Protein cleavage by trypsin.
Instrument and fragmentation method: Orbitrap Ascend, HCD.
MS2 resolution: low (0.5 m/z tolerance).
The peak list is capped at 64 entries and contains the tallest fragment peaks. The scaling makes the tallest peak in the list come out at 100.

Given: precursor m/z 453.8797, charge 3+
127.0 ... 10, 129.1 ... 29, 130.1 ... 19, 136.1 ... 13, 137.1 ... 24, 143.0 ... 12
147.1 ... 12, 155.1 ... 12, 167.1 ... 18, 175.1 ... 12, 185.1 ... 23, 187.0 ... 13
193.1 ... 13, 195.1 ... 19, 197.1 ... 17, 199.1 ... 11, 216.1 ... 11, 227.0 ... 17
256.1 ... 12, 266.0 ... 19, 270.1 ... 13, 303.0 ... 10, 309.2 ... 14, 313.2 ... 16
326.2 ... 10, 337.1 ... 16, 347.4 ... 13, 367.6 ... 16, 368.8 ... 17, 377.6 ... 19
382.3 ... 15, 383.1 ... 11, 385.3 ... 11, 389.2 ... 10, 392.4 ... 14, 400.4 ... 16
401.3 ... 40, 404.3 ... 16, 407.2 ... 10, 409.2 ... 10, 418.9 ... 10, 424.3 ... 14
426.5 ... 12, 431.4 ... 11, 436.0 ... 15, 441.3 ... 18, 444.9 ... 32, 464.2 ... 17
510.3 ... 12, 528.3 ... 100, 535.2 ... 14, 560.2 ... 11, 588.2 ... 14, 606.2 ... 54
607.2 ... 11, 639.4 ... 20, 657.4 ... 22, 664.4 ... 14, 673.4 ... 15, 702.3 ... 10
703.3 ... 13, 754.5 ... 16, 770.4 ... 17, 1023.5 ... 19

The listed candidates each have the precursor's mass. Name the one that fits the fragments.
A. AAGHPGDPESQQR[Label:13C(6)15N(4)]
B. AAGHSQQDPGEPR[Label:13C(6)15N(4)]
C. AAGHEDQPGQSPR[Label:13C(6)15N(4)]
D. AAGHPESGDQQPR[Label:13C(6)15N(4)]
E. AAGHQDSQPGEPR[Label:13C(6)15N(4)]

AAGHPGDPESQQR[Label:13C(6)15N(4)], listed as A. Series b and y, matched ions: 14 for A, 7 for B, 7 for C, 7 for D and 6 for E.

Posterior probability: 99%
Assignments:
m/z 143.0: b2
m/z 167.1: y1-H2O
m/z 185.1: y1
m/z 309.2: a4
m/z 313.2: y2
m/z 337.1: b4
m/z 424.3: y3-NH3
m/z 441.3: y3
m/z 510.3: y4-H2O
m/z 528.3: y4
m/z 588.2: b12^2 or b7-H2O
m/z 606.2: b7
m/z 607.2: b7 M+1
m/z 657.4: y5
m/z 703.3: b8
m/z 754.5: y6
m/z 1023.5: y9